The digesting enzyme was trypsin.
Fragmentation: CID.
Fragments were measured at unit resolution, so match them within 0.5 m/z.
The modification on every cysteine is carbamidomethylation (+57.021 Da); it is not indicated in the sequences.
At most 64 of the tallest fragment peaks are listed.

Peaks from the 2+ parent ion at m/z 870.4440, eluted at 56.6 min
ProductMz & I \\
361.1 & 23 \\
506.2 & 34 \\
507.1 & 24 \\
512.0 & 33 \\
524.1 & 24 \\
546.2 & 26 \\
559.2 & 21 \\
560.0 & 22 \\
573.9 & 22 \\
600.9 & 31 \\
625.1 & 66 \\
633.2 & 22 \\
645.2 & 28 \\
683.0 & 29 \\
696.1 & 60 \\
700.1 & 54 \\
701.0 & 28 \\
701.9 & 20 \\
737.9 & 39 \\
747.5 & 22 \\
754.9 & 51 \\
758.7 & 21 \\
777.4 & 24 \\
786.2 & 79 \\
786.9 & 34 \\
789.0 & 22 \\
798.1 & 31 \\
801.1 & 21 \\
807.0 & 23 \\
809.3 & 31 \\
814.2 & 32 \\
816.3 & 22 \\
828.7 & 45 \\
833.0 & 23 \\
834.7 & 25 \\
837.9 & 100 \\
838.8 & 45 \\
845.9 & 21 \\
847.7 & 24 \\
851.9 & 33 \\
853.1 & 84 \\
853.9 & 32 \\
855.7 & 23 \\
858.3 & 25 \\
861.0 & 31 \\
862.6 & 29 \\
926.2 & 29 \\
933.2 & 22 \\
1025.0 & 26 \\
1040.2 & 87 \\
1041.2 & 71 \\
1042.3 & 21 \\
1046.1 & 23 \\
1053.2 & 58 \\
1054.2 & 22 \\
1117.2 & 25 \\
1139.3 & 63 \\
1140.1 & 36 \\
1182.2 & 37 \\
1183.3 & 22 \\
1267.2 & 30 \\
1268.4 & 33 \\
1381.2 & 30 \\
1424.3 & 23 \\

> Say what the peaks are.
506.2 is y4 | 926.2 is y7 +QEY | 1040.2 is y8 +N | 1139.3 is y9 +V | 754.9 is y12^2 +LQQ | 834.7 is y13^2 +C | 700.1 is b6 | 814.2 is b7 +N | 861.0 is p-H2O^2 | 701.0 is b6 iso1 | 1041.2 is y8 iso1

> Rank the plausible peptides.
- ACLQQVNQEYFLVK - 99%

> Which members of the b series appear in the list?
b6 and b7.

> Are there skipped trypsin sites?
Zero.

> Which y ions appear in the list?
y4, y7, y8, y9, y12 and y13.

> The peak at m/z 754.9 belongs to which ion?
The peak at m/z 754.9 is the ion y12^2, which here means the last 12 residues (LQQVNQEYFLVK), charge 2+.